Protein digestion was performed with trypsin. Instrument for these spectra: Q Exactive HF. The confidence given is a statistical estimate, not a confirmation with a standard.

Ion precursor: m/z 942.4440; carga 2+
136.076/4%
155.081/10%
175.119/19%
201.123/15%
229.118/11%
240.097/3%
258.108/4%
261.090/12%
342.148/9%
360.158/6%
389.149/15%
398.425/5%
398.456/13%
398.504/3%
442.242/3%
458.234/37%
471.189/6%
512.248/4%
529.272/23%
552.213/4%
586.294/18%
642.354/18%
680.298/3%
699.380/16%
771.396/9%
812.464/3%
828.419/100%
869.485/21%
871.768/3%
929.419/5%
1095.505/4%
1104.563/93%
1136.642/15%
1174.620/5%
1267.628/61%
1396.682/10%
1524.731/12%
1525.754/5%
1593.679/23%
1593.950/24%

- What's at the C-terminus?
  The residue is arginine (R).

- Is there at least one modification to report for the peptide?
  No, there is none to report.

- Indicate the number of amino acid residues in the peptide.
  A total of 16 residues.

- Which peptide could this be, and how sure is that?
  EVMEQYYIGEIAPADR, high

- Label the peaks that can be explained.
  828.419 [y8]; 1104.563 [y10]; 1267.628 [y11]; 458.234 [y4]; 529.272 [y5]; 175.119 [y1]; 642.354 [y6]; 389.149 [int MEQ]; 201.123 [a2]; 261.090 [int ME]; 1524.731 [y13]; 229.118 [b2]; 771.396 [y7]; 342.148 [b3-H2O]; 360.158 [b3]; 471.189 [b4-H2O]; 512.248 [y5-NH3]; 258.108 [int EQ]; 552.213 [int MEQY]; 136.076 [Imm-Y]; 240.097 [int EQ-H2O]

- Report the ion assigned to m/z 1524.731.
  The ion at m/z 1524.731 is y13, corresponding to the last 13 residues (EQYYIGEIAPADR), charge 1+.

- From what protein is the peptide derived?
  Large ribosomal subunit protein mL37 (A0A5K4F7G6), residues 70 to 85 (not unique: other genes encoding it, 1).